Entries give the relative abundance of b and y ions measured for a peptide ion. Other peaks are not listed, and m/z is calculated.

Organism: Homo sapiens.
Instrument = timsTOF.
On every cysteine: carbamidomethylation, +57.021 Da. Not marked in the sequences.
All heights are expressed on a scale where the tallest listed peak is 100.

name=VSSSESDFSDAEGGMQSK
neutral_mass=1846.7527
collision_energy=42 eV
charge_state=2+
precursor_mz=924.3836
361.172, 59 <b4>
362.203, 46 <y3>
490.214, 66 <b5>
550.265, 79 <y5>
577.246, 74 <b6>
607.287, 80 <y6>
692.273, 69 <b7>
736.329, 100 <y7>
807.367, 73 <y8>
839.342, 48 <b8>
922.393, 48 <y9>
926.374, 8 <b9>
1009.425, 48 <y10>
1041.401, 38 <b10>
1156.494, 43 <y11>
1241.480, 38 <b12>
1271.521, 38 <y12>
1358.553, 34 <y13>
1486.564, 53 <b15>

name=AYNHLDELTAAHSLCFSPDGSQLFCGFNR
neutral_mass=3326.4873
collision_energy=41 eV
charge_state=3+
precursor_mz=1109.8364
493.252, 52 <y4>
712.334, 66 <b13²⁺>
714.321, 68 <b6>
848.891, 62 <b15²⁺>
965.941, 92 <b17²⁺>
1100.492, 94 <y19²⁺>
1136.007, 100 <y20²⁺>

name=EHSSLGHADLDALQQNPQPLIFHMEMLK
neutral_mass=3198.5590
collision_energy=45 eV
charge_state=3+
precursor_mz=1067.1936
267.109, 60 <b2>
354.141, 60 <b3>
391.237, 37 <y3>
554.257, 36 <b5>
581.760, 31 <b11²⁺>
617.278, 66 <b12²⁺>
629.838, 60 <y10²⁺>
651.320, 17 <y5>
737.850, 38 <b14²⁺>
742.394, 91 <y12²⁺>
748.337, 6 <b7>
788.379, 59 <y6>
799.415, 70 <y13²⁺>
801.879, 50 <b15²⁺>
819.374, 29 <b8>
858.900, 100 <b16²⁺>
907.427, 67 <b17²⁺>
935.448, 36 <y7>
971.456, 89 <b18²⁺>
1258.669, 51 <y10>
1323.662, 47 <y23²⁺>
1467.236, 32 <y26²⁺>
1474.692, 36 <b14>

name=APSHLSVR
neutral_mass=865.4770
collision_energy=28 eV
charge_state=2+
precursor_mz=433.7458
361.219, 23 <y3>
474.303, 100 <y4>
506.272, 33 <b5>
593.304, 20 <b6>
611.362, 28 <y5>
692.373, 35 <b7>
698.394, 29 <y6>
795.447, 26 <y7>

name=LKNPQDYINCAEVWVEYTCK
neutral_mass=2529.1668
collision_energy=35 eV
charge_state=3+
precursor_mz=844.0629
356.229, 50 <b3>
571.254, 43 <y4>
623.798, 74 <b10²⁺>
696.367, 53 <b6>
700.297, 62 <y5>
773.372, 87 <b13²⁺>
799.365, 8 <y6>
972.515, 21 <b8>
980.467, 100 <b16²⁺>
985.445, 59 <y7>
1084.513, 22 <y8>
1446.668, 8 <b12>

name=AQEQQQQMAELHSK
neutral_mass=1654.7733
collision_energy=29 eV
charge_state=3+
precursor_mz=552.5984
200.103, 60 <b2>
329.146, 50 <b3>
371.204, 93 <y3>
457.204, 45 <b4>
484.288, 37 <y4>
536.266, 87 <y9²⁺>
585.263, 45 <b5>
613.330, 59 <y5>
684.367, 73 <y6>
711.825, 100 <b12²⁺>
713.321, 43 <b6>
728.846, 97 <y12²⁺>
755.341, 93 <b13²⁺>
815.408, 97 <y7>
841.380, 31 <b7>
943.467, 34 <y8>
1071.525, 88 <y9>
1199.584, 52 <y10>

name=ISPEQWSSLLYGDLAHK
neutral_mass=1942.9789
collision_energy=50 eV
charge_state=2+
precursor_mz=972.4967
640.341, 53 <y6>
741.357, 29 <b6>
803.405, 100 <y7>
828.389, 12 <b7>
1203.637, 78 <y11>

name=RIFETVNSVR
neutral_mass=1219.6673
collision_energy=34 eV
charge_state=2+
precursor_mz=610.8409
274.187, 98 <y2>
361.219, 71 <y3>
546.303, 65 <b4>
647.351, 100 <b5>
675.378, 78 <y6>
746.420, 48 <b6>
804.421, 24 <y7>
860.462, 71 <b7>
947.495, 71 <b8>
951.489, 57 <y8>
1046.563, 76 <b9>
1064.573, 60 <y9>

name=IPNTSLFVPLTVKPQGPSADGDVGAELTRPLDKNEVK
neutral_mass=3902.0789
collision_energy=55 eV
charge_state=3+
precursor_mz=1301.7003
513.267, 58 <b5>
617.362, 76 <y5>
626.351, 93 <b6>
892.481, 100 <y16²⁺>
1311.180, 71 <y25²⁺>
1410.836, 62 <b13>

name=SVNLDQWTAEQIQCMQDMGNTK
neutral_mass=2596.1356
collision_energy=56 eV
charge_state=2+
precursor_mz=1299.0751
414.235, 67 <b4>
419.225, 69 <y4>
550.265, 33 <y5>
657.320, 58 <b6>
665.292, 44 <y6>
793.351, 40 <y7>
1212.481, 100 <y10>
1272.585, 22 <b11>
1325.565, 42 <y11>
1582.666, 33 <y13>

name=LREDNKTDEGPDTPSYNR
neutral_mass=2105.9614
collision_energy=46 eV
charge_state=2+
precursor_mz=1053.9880
636.310, 34 <y5>
737.358, 39 <y6>
1006.459, 100 <y9>
1135.501, 89 <y10>
1370.618, 80 <b12>

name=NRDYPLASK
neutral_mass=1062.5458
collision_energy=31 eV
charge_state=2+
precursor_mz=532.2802
271.151, 30 <b2>
305.182, 36 <y3>
386.178, 46 <b3>
418.266, 44 <y4>
515.319, 31 <y5>
549.242, 100 <b4>
646.294, 31 <b5>
759.378, 62 <b6>
793.409, 42 <y7>
830.416, 36 <b7>
917.448, 54 <b8>
949.510, 20 <y8>

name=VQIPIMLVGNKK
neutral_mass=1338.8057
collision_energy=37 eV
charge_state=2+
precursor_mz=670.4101
228.134, 43 <b2>
275.208, 18 <y2>
341.218, 31 <b3>
389.251, 52 <y3>
438.271, 39 <b4>
446.272, 30 <y4>
545.341, 48 <y5>
551.355, 40 <b5>
658.425, 29 <y6>
789.465, 48 <y7>
795.480, 23 <b7>
902.549, 38 <y8>
999.602, 100 <y9>
1112.686, 36 <y10>